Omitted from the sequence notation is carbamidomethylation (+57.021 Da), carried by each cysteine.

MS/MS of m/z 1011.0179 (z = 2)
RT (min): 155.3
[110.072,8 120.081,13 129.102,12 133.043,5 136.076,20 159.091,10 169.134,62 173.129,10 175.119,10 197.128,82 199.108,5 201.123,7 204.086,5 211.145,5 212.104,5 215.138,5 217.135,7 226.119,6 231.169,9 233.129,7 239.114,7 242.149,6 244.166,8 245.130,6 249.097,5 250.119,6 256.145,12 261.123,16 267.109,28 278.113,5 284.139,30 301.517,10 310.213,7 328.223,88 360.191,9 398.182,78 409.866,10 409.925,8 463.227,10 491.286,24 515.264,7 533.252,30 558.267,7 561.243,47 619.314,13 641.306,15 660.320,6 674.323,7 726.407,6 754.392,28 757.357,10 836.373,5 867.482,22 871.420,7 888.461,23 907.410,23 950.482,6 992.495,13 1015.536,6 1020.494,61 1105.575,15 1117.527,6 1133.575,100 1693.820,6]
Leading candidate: HEPVGVCGAIIPWNYPVL
P(correct): 0.99
Other possibilities: none
Modified residues: only the fixed ones | Elemental formula: C95H141N23O24S | Theoretical neutral mass: 2020.0241 Da | Precursor mass error: -1.4 ppm | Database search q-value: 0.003 | Protein match: Omega-crystallin (DPMN_137936, A0A9D4G6D6)
Interpreted peaks:
m/z 1133.575: b11
m/z 328.223: y3
m/z 197.128: internal PV
m/z 398.182: internal PWN
m/z 169.134: internal PV-28
m/z 1020.494: b10
m/z 561.243: internal PWNY
m/z 284.139: internal PW
m/z 267.109: b2
m/z 491.286: y4
m/z 888.461: y7
m/z 907.410: b9
m/z 136.076: imm. Y
m/z 261.123: internal YP
m/z 1105.575: a11
m/z 619.314: b6
m/z 992.495: a10
m/z 256.145: internal PW-28
m/z 159.091: imm. W
m/z 463.227: b4
m/z 231.169: y2
m/z 360.191: internal YPV
m/z 110.072: imm. H
m/z 310.213: y3-18
m/z 239.114: a2
m/z 233.129: internal YP-28
m/z 1693.820: b15
m/z 242.149: internal GAI
m/z 250.119: internal NY-28
m/z 278.113: internal NY
m/z 249.097: b2-18
m/z 133.043: imm. C(cam)
m/z 836.373: b8
m/z 211.145: internal IP

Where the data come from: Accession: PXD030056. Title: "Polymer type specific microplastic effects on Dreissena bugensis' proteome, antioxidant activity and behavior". Sample from Dreissena rostriformis bugensis. Conditions of this sample: material: digestive gland. For digestion, trypsin was used. Acquisition was done on Q Exactive HF-X.